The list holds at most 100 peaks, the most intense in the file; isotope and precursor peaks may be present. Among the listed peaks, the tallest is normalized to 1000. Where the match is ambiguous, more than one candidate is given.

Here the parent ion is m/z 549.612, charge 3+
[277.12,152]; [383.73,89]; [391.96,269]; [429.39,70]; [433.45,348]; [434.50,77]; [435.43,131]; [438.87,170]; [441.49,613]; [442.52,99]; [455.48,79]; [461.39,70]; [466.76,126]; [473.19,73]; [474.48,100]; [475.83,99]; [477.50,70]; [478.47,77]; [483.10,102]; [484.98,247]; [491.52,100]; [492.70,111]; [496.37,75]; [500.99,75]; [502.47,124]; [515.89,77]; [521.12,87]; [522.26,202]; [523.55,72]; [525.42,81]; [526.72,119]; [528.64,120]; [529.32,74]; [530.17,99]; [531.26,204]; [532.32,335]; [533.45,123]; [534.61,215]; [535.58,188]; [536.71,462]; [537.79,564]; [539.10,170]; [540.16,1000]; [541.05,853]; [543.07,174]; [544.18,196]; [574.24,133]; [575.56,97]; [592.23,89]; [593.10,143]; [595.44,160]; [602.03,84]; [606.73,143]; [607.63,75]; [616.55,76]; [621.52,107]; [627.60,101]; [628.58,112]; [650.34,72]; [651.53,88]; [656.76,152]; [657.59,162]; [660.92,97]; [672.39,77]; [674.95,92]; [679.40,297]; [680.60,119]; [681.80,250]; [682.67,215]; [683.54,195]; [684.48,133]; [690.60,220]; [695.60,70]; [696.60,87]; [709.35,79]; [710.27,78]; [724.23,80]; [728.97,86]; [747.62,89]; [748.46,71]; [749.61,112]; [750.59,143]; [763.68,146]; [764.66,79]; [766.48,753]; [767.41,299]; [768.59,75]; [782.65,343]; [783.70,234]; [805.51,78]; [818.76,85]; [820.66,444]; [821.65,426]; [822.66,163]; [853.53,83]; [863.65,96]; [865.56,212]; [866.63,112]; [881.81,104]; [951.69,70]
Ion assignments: [(435.43, "y3"), (679.40, "y5"), (766.48, "y6"), (865.56, "y7"), (433.45, "y7^2+"), (483.10, "y8^2+"), (782.65, "b7"), (391.96, "b7^2+"), (441.49, "b8^2+"), (484.98, "b9^2+"), (532.32, "y4-18"), (951.69, "b9-17"), (533.45, "y4-18 13C"), (767.41, "y6 13C"), (866.63, "y7 13C")]
Possible identities: {"TGKPLWVVSEDMER": "confident"}
PTMs: none
Elemental formula: C72H115N19O23S
Share of listed intensity explained: 25%
Bonds covered: 5 of 13
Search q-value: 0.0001
Order not fixed by the main ion series: T1-W6, E10-D11, M12-R14

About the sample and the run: Biological source: Selaginella moellendorffii. Sample details: run type: fraction series; material: green tissue; extract: native protein extract, size exclusion chromatography; fraction: SEC fraction 26. The peptides result from digestion with trypsin. Mass spectrometer used: Orbitrap Fusion Lumos. Low-resolution MS/MS; allow 0.5 m/z on fragment masses.